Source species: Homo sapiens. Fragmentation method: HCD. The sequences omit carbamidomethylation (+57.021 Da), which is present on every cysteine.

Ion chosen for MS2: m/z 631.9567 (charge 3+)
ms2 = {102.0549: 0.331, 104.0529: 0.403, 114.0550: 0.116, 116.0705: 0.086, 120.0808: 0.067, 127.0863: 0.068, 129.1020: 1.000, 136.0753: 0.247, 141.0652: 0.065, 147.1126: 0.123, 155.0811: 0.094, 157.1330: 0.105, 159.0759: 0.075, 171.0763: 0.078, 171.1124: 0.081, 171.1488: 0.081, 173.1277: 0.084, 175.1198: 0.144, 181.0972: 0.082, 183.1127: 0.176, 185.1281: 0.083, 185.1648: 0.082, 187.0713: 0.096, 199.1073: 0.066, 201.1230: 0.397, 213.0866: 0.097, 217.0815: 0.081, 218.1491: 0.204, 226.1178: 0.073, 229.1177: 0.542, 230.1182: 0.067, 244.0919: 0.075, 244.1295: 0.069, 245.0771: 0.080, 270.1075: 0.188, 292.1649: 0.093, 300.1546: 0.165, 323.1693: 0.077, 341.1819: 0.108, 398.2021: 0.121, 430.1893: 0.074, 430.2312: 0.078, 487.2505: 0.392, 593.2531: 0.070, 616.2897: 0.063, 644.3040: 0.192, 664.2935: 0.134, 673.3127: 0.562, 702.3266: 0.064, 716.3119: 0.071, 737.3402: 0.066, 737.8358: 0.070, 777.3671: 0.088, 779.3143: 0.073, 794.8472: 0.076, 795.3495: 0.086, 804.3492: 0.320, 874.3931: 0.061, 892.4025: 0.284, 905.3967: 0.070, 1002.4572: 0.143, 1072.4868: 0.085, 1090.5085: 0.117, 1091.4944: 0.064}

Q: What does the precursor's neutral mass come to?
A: The m/z less the proton mass (1.00728), all multiplied by 3, is 1892.848 Da.

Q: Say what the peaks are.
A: imm(E) (102.0549), imm(M) (104.0529), int GP-CO (127.0863), imm(Y) (136.0753), int GP (155.0811), int DA-CO (159.0759), int PT-CO (171.1124), int PT-H2O (181.0972), int DA (187.0713), int PT (199.1073), a2 (201.1230), int DP (213.0866), y2 (218.1491), b2 (229.1177), int GEG (244.0919), y5 2+ (244.1295), int GPD (270.1075), int YK (292.1649), b3 (300.1546), b6-NH3 2+ (323.1693), int PDK (341.1819), int GPDK (398.2021), int KADD (430.1893), y4 (430.2312), y5 (487.2505), y6 (616.2897), y7 (673.3127), y14 2+ (716.3119), b7 (777.3671), y8 (804.3492), b8-H2O (874.3931), b8 (892.4025), y9 (905.3967), y10 (1002.4572), b10-H2O (1072.4868), b10 (1090.5085)

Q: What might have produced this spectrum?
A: LDAYKADDPTMGEGPDKA, probability 99%